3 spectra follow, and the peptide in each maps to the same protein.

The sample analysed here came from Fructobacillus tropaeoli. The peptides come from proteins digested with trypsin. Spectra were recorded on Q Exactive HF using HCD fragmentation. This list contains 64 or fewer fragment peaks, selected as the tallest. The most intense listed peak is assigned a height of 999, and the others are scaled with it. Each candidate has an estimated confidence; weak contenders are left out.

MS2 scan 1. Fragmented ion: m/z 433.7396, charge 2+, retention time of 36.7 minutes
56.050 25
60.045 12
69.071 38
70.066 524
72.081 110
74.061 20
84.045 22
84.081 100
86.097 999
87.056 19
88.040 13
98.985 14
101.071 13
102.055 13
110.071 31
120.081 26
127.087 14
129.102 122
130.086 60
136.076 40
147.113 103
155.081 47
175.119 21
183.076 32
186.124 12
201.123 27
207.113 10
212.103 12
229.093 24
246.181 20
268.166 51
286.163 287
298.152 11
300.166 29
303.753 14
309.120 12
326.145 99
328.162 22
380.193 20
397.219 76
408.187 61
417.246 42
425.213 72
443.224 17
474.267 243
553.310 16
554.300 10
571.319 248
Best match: [Gln->pyro-Glu]-QAIPGGNVK, probability 0.99
Fragment annotation: 147.113 is y1 +K | 246.181 is y2 +V | 417.246 is y4 +GN | 474.267 is y5 +G | 571.319 is y6 +P | 286.163 is y6 2+ | 183.076 is b2 +[Gln->pyro-Glu]-QA | 129.102 is y1-H2O | 130.086 is y1-NH3 | 84.045 is a1 | 155.081 is a2 | 268.166 is a3 | 212.103 is internal PGG | 229.093 is internal GGN | 326.145 is internal PGGN | 328.162 is internal GGNV | 425.213 is internal PGGNV | 70.066 is imm. P | 72.081 is imm. V | 84.081 is imm. K-NH3 | 86.097 is imm. L/I | 87.056 is imm. N | 101.071 is imm. Q

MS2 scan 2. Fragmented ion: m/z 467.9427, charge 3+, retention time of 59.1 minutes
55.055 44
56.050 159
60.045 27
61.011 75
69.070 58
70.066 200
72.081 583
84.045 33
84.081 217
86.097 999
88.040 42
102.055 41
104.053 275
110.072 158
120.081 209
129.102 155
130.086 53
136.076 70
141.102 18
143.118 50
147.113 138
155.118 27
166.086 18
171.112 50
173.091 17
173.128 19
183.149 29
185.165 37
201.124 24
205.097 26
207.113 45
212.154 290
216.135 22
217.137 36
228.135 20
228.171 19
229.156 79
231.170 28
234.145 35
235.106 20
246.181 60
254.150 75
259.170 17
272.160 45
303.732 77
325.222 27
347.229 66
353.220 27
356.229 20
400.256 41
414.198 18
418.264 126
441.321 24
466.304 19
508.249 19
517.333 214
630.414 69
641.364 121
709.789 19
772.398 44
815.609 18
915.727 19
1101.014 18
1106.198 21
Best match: KVAGIGDMIVATVK, probability 0.99
Fragment annotation: 147.113 is y1 +K | 246.181 is y2 +V | 347.229 is y3 +T | 418.264 is y4 +A | 517.333 is y5 +V | 259.170 is y5 2+ | 630.414 is y6 +I | 228.171 is b2 +KV | 356.229 is b4 +AG | 641.364 is b7 +IGD | 772.398 is b8 +M | 129.102 is y1-H2O | 130.086 is y1-NH3 | 229.156 is y2-NH3 | 400.256 is y4-H2O | 201.124 is y4-NH3 2+ | 141.102 is b3-H2O 2+ | 143.118 is internal VA-CO | 171.112 is internal VA | 173.091 is internal AT | 228.135 is internal VAG | 254.150 is internal VAT-H2O | 272.160 is internal VAT | 72.081 is imm. V | 84.081 is imm. K-NH3 | 86.097 is imm. L/I | 88.040 is imm. D | 104.053 is imm. M

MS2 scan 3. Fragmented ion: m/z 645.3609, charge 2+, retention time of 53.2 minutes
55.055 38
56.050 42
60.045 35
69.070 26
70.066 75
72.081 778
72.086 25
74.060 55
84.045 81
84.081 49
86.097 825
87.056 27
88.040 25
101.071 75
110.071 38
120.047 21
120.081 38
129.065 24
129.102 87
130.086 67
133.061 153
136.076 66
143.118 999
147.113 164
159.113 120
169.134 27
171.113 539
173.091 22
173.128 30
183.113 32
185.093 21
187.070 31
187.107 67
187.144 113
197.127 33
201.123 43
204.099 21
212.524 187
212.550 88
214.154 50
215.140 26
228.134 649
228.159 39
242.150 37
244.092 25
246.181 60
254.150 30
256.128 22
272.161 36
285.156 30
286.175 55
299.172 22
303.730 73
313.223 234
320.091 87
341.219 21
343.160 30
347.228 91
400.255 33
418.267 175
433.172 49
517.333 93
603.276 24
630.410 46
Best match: VAGIGDM[Oxidation]IVATVK, probability 0.99
Fragment annotation: 147.113 is y1 +K | 246.181 is y2 +V | 347.228 is y3 +T | 418.267 is y4 +A | 517.333 is y5 +V | 171.113 is b2 +VA | 228.134 is b3 +G | 341.219 is b4 +I | 129.102 is y1-H2O | 130.086 is y1-NH3 | 400.255 is y4-H2O | 143.118 is a2 | 313.223 is a4 | 101.071 is internal AG-CO | 129.065 is internal AG | 173.091 is internal AT | 173.128 is internal TV-CO | 183.113 is internal TV-H2O | 201.123 is internal TV | 242.150 is internal AGI | 254.150 is internal VAT-H2O | 272.161 is internal VAT | 299.172 is internal AGIG | 320.091 is internal GDM[Oxidation] | 343.160 is internal GIGD | 433.172 is internal IGDM[Oxidation] | 72.081 is imm. V | 74.060 is imm. T | 84.081 is imm. K-NH3 | 86.097 is imm. L/I | 88.040 is imm. D

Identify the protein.
Large ribosomal subunit protein uL14 (rplN, A0A3F3H444).

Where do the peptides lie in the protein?
KVAGIGDMIVATVK (31-44), VAGIGDMIVATVK (32-44), QAIPGGNVK (45-53).

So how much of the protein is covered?
19%, that is 23 of 122 residues.